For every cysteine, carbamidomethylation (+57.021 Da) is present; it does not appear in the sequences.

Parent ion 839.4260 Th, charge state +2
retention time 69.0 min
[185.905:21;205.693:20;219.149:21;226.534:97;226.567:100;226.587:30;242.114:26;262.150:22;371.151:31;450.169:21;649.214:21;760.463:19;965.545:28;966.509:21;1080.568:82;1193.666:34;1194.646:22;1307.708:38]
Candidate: SPGENIDFQTTILSR
Posterior probability: 90%
Other contenders: none
Calculated mass: 1676.8370 Da
Error: +0.3 ppm
Intensity explained: 40%
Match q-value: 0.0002
Observed mass: 1676.837 Da
Order taken from the database: S1-G3, F8-L13, S14-R15
Interpreted peaks:
- b3, 242.114
- y2, 262.150
- b4, 371.151
- y8, 965.545
- y9, 1080.568
- y10, 1193.666
- y11, 1307.708

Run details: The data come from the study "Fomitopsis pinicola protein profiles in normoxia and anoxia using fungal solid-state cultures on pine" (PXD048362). Sample from Fomitopsis pinicola. Protein cleavage by trypsin. The instrument in this experiment was Orbitrap Exploris 480.